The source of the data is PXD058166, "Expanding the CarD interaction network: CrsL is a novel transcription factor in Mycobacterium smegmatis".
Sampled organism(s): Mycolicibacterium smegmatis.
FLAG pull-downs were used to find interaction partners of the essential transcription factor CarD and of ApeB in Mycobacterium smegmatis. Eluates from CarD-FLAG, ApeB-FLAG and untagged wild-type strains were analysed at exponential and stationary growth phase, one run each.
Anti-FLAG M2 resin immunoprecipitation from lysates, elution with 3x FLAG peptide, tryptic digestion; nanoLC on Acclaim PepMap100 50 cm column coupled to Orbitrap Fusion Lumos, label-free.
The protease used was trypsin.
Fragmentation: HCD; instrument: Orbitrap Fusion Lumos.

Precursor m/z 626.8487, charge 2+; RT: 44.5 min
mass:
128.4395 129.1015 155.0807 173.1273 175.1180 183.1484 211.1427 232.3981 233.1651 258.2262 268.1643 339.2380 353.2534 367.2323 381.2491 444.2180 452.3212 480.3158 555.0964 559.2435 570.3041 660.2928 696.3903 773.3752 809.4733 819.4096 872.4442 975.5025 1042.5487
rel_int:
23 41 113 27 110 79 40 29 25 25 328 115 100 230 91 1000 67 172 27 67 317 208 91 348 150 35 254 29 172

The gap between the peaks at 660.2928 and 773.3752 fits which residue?
The step is 113.0824; leucine or isoleucine (L/I) has residue mass 113.0841 and matches it.

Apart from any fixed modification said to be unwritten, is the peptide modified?
Negative.

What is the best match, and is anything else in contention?
IPGLVLTDPGDR (prob. 99%)

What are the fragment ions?
155.08: internal PG
175.12: y1
183.15: a2
211.14: b2
268.16: b3
353.25: a4
367.23: internal PGLV
381.25: b4
444.22: y4
452.32: a5
480.32: b5
559.24: y5
570.30: y11++
660.29: y6
773.38: y7
809.47: b8
872.44: y8
1042.55: y10

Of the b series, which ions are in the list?
b2, b3, b4, b5 and b8.

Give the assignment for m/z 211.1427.
What appears at m/z 211.1427 is b2, namely the first 2 residues (IP), charge 1+.